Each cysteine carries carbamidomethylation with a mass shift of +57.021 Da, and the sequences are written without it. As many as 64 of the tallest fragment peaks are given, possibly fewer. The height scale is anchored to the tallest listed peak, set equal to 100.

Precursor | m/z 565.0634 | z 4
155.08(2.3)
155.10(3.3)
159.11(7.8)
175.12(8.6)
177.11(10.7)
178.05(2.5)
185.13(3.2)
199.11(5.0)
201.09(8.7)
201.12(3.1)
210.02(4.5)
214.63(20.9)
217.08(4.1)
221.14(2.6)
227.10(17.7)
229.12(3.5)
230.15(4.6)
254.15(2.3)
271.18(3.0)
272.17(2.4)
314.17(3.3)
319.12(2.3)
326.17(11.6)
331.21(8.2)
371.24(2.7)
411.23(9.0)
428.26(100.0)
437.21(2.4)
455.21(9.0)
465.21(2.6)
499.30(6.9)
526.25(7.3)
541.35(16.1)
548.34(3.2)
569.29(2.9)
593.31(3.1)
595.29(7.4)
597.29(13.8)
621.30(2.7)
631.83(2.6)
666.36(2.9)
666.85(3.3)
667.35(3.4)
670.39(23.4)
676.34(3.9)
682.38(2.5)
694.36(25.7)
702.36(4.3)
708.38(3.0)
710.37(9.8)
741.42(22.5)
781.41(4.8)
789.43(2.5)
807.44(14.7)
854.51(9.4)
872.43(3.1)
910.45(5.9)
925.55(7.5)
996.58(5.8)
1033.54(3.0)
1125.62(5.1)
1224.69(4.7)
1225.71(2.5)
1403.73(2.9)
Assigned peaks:
175.12  y1 +R
331.21  y3 +GV
428.26  y4 +P
214.63  y4 2+
541.35  y5 +I
271.18  y5 2+
670.39  y6 +E
741.42  y7 +A
854.51  y8 +L
925.55  y9 +A
996.58  y10 +A
1125.62  y11 +E
1224.69  y12 +V
230.15  b2 +TK
595.29  b5 +FSM
694.36  b6 +V
807.44  b7 +L
1033.54  b9 +PE
666.85  b12 2+ +VEA
1403.73  b13 +A
702.36  b13 2+
411.23  y4-NH3
676.34  b6-H2O
789.43  b7-H2O
666.36  a6
155.08  internal PG
185.13  internal AL
199.11  internal PE-CO
201.09  internal EA
201.12  internal EV-CO
227.10  internal PE
229.12  internal EV
254.15  internal PGV
314.17  internal LAE
326.17  internal PEV
455.21  internal PEVE
465.21  internal FSMV
526.25  internal PEVEA
597.29  internal PEVEAA
667.35  b12 2+ M+1
Call: TKFSMVLPEVEAALAEIPGVR - confident, 99%
PTMs: none | Monoisotopic mass: 2256.2188 Da | Share of listed intensity explained: 81% | Measured neutral mass: 2256.224 Da | Order not shown by the fragments: T1-K2, F3-M5, P8-E9, G19-V20

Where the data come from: Species listed for the study: Homo sapiens and Mus musculus. The peptides come from proteins digested with trypsin. The mass spectrometer was Q Exactive.